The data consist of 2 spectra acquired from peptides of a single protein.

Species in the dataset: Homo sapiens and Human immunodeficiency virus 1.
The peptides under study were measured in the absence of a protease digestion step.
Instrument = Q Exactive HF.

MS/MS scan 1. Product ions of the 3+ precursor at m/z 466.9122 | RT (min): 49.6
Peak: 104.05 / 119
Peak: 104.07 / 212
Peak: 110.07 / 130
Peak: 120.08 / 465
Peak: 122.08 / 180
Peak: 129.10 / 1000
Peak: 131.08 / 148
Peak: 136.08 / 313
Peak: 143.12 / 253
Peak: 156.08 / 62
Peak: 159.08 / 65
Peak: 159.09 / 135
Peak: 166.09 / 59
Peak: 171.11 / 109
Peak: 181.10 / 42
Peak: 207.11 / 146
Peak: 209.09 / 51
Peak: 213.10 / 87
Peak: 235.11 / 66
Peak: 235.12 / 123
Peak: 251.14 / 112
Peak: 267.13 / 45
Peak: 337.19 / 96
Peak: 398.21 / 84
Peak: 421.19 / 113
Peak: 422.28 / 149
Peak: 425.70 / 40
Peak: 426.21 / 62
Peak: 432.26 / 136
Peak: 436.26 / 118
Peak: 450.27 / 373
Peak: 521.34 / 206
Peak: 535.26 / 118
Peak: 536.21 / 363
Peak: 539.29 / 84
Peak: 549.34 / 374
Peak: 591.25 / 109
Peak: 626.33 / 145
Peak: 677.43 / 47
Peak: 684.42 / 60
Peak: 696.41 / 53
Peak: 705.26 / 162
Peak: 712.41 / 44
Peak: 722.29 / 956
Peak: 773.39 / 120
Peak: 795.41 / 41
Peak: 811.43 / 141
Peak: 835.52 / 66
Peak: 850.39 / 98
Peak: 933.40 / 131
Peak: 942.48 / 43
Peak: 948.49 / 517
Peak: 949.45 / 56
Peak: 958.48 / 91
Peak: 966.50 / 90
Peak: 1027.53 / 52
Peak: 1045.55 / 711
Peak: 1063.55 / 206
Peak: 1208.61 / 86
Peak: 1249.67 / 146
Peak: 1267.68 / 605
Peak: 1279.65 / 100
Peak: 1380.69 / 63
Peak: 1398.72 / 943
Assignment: [Gln->pyro-Glu]-QPKIVKWDRDM - secure
Fragment assignments: 722.29 (y5); 1398.72 (p); 549.34 (b5); 450.27 (b4); 536.21 (y4); 521.34 (a5); 705.26 (y5-NH3); 422.28 (a4); 1249.67 (b10); 432.26 (b7²⁺); 159.09 (Imm-W); 104.05 (Imm-M); 421.19 (y3); 850.39 (y6); 337.19 (b3); 949.45 (y7); 209.09 (b2); 677.43 (b6); 181.10 (a2); 425.70 (y6²⁺)
Another precursor seems to contribute: SAFSINVGH/2 at m/z 466.24, with 156.08 (y1); 159.08 (b2); 213.10 (y2); 426.21 (y4); 539.29 (y5); 626.33 (y6); 773.39 (y7)

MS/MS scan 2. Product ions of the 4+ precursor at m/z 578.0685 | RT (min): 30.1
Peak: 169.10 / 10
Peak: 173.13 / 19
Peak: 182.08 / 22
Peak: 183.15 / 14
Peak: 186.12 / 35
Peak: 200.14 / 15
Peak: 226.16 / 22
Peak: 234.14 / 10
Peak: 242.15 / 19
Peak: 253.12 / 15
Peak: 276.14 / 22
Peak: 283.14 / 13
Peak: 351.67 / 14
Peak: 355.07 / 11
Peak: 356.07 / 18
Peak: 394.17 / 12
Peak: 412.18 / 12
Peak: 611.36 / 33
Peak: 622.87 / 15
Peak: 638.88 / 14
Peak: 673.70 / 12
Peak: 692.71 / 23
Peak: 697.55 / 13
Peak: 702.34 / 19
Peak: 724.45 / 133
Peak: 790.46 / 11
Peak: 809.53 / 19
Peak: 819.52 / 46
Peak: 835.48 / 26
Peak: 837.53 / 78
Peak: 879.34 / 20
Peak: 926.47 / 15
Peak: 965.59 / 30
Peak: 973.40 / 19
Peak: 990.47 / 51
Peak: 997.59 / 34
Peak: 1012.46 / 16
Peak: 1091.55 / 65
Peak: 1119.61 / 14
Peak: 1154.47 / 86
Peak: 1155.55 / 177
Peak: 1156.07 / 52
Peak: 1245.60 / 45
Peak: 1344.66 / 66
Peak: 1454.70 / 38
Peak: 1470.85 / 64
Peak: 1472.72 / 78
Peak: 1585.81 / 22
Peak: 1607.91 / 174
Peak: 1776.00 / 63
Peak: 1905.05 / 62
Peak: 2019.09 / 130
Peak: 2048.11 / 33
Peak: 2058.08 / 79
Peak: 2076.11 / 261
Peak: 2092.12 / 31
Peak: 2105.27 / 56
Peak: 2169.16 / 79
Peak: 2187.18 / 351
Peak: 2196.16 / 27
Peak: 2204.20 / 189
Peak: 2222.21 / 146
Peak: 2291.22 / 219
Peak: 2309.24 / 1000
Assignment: IQRTPKIQVYSRHPAENGKS - secure
Fragment assignments: 2309.24 (p); 2187.18 (b19-NH3); 2076.11 (b18); 2204.20 (b19); 1607.91 (b13); 724.45 (b6); 2019.09 (b17); 2058.08 (b18-H2O); 1472.72 (y13); 837.53 (b7); 1344.66 (y12); 1470.85 (b12); 1776.00 (b15); 1905.05 (b16); 819.52 (b7-H2O); 1245.60 (y11); 186.12 (internal-GK); 2048.11 (a18); 965.59 (b8); 2196.16 (y19); 692.71 (b18³⁺); 1585.81 (y14); 226.16 (internal-PK); 702.34 (y7); 242.15 (b2); 809.53 (a7); 351.67 (y7²⁺); 673.70 (b17³⁺); 412.18 (internal-PAEN); 234.14 (y2); 169.10 (internal-PA)

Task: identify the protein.
Beta-2-microglobulin (B2M, P61769, Homo sapiens).

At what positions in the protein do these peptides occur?
IQRTPKIQVYSRHPAENGKS (21-40), QPKIVKWDRDM (109-119).

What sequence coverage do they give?
Covered residues: 31/119 (26%).